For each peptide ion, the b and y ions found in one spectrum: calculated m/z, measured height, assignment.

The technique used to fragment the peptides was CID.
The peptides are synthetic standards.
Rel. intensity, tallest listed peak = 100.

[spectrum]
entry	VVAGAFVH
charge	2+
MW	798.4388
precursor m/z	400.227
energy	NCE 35
m/z (Th),Relative intensity,label
156.077,1,y1
199.144,39,b2
270.181,7,b3
301.158,1,y6²⁺
327.203,1,b4
350.692,3,y7²⁺
473.251,2,y4
530.272,11,y5
601.309,100,y6
700.378,2,y7

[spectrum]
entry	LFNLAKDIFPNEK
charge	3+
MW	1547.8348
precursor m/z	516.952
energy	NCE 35
m/z (Th),Relative intensity,label
244.129,13,y4²⁺
261.160,2,b2
317.663,19,y5²⁺
344.213,8,b6²⁺
374.205,4,y6²⁺
375.203,2,b3
390.198,3,y3
401.727,10,b7²⁺
431.719,6,y7²⁺
458.269,34,b8²⁺
487.251,100,y4
488.287,26,b4
495.766,10,y8²⁺
531.803,42,b9²⁺
559.324,6,b5
580.329,1,b10²⁺
634.320,49,y5
644.848,2,y11²⁺
687.419,7,b6
701.872,1,b12²⁺
718.383,1,y12²⁺
747.404,5,y6
802.446,12,b7
862.430,12,y7
915.530,16,b8
1062.598,5,b9

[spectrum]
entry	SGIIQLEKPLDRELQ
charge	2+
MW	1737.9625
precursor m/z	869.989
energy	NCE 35
m/z (Th),Relative intensity,label
258.145,7,b3
260.160,2,y2
371.229,20,b4
483.785,7,b9²⁺
499.287,16,b5
545.304,89,y4
597.840,3,b11²⁺
612.372,31,b6
620.848,4,y10²⁺
660.331,17,y5
675.891,28,b12²⁺
684.878,11,y11²⁺
740.412,34,b13²⁺
741.414,82,b7
773.415,7,y6
796.954,100,b14²⁺
797.962,48,y13²⁺
826.473,14,y14²⁺
966.562,2,b9
998.563,87,y8
1079.646,7,b10
1127.605,67,y9
1194.673,48,b11
1240.690,41,y10
1350.774,7,b12
1368.748,17,y11
1479.817,4,b13
1481.832,4,y12
1592.901,5,b14
1594.916,4,y13

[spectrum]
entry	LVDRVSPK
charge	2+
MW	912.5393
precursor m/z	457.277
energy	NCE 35
m/z (Th),Relative intensity,label
147.113,4,y1
213.160,11,b2
244.166,38,y2
293.687,14,y5²⁺
328.187,11,b3
331.198,11,y3
335.698,3,b6²⁺
351.201,6,y6²⁺
384.224,7,b7²⁺
400.735,17,y7²⁺
430.266,6,y4
484.288,11,b4
583.356,16,b5
586.367,23,y5
670.388,100,b6
701.394,52,y6
767.441,4,b7
800.462,9,y7

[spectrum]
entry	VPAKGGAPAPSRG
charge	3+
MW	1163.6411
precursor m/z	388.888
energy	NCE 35
m/z (Th),Relative intensity,label
197.128,4,b2
208.616,25,y4²⁺
291.174,4,b7²⁺
292.661,42,y6²⁺
319.172,4,y3
339.700,20,b8²⁺
356.690,3,y8²⁺
375.219,100,b9²⁺
416.225,76,y4
484.767,38,y11²⁺
487.262,7,y5
510.303,3,b6
533.294,59,y12²⁺
581.341,20,b7
584.315,3,y6
749.430,7,b9

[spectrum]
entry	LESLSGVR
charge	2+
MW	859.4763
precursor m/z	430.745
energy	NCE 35
m/z (Th),Relative intensity,label
175.119,2,y1
243.134,45,b2
330.166,6,b3
331.209,9,y3
418.241,16,y4
443.250,2,b4
530.282,3,b5
531.325,7,y5
618.357,100,y6
686.372,1,b7
747.400,4,y7

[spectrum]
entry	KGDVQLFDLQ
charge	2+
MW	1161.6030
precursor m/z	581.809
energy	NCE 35
m/z (Th),Relative intensity,label
260.160,13,y2
375.187,13,y3
394.719,1,b7²⁺
400.219,35,b4
452.232,12,b8²⁺
508.774,84,b9²⁺
522.256,17,y4
528.278,26,b5
635.340,10,y5
641.362,35,b6
763.398,6,y6
788.430,63,b7
903.457,47,b8
1016.541,100,b9
1034.515,4,y9

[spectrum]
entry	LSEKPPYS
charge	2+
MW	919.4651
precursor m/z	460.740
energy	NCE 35
m/z (Th),Relative intensity,label
201.123,36,b2
269.113,3,y2
326.687,20,b6²⁺
330.166,5,b3
360.682,5,y6²⁺
366.166,3,y3
404.198,10,y7²⁺
408.219,28,b7²⁺
555.314,1,b5
591.314,27,y5
652.366,6,b6
720.356,100,y6
807.388,36,y7
815.430,22,b7

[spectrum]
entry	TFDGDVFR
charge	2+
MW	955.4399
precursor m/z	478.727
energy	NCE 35
m/z (Th),Relative intensity,label
249.123,26,b2
322.187,3,y2
364.150,8,b3
421.172,5,b4
428.203,3,y7²⁺
536.199,5,b5
593.304,15,y5
635.267,1,b6
708.331,100,y6
855.400,2,y7

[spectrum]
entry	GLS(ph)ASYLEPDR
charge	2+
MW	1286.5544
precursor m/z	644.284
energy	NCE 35
m/z (Th),Relative intensity,label
290.146,3,y2
338.111,3,b3
387.199,100,y3
396.698,3,y6²⁺
409.148,1,b4
440.214,2,y7²⁺
475.733,1,y8²⁺
496.180,9,b5
516.241,86,y4
559.232,16,y9²⁺
615.774,30,y10²⁺
629.325,43,y5
659.244,2,b6
772.328,13,b7
792.389,30,y6
879.421,28,y7
901.370,17,b8
950.458,8,y8
998.423,2,b9
1113.450,2,b10
1117.456,5,y9

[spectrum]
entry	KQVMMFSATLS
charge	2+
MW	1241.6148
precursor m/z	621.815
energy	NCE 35
m/z (Th),Relative intensity,label
219.134,11,y2
320.182,6,y3
356.229,11,b3
391.219,11,y4
462.228,6,b8²⁺
478.251,23,y5
487.270,34,b4
512.751,40,b9²⁺
569.293,100,b10²⁺
756.360,14,y7
765.379,46,b6
852.411,14,b7
887.400,11,y8
923.448,20,b8
986.469,3,y9
1024.495,54,b9
1114.527,6,y10
1137.579,3,b10

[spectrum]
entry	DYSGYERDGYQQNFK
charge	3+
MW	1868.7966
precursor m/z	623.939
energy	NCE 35
m/z (Th),Relative intensity,label
279.098,8,b2
332.674,1,y5²⁺
366.130,3,b3
414.206,1,y6²⁺
522.207,1,b9²⁺
536.283,3,y4
578.281,3,y9²⁺
586.214,3,b5
603.739,6,b10²⁺
642.802,12,y10²⁺
664.341,5,y5
667.768,2,b11²⁺
724.334,10,y11²⁺
752.844,35,y12²⁺
788.819,3,b13²⁺
796.360,100,y13²⁺
884.426,1,y7